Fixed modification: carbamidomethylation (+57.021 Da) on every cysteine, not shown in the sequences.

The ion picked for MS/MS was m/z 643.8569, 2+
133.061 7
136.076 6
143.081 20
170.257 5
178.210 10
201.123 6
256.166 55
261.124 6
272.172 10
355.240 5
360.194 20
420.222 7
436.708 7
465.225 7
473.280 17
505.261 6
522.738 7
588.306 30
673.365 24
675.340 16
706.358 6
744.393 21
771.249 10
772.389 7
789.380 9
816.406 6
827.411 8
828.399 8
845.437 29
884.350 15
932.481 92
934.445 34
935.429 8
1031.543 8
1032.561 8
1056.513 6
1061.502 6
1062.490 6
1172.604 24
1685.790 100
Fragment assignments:
m/z 272.172: y2+
m/z 673.365: y6+
m/z 744.393: y7+
m/z 845.437: y8+
m/z 932.481: y9+
m/z 1031.543: y10+
m/z 143.081: b1+
m/z 256.166: b2+
m/z 355.240: b3+
Leading candidate: [Carbamyl]-VLVSTASSNLPR
Estimated confidence: highly likely, 85%
Chemical formula: C54H95N17O19
Calculated monoisotopic mass: 1285.6990 Da
Precursor mass error: +0.2 ppm
Matched intensity: 38%
Cleavages seen: 7 of 11
Neutral mass: 1285.699 Da
Stretches of unproven order: S7-L10, P11-R12

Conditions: The study covers Spodoptera frugiperda and Trichoplusia ni. Sample conditions: strain: High Five; material: cells; extract: tryptic peptides, high pH reversed-phase prefractionated; method: MaxQuant Andromeda peak list, HCD FTMS. The proteins had been digested by trypsin. Fragment m/z values are singly charged equivalents where a charge could be assigned, and as recorded otherwise.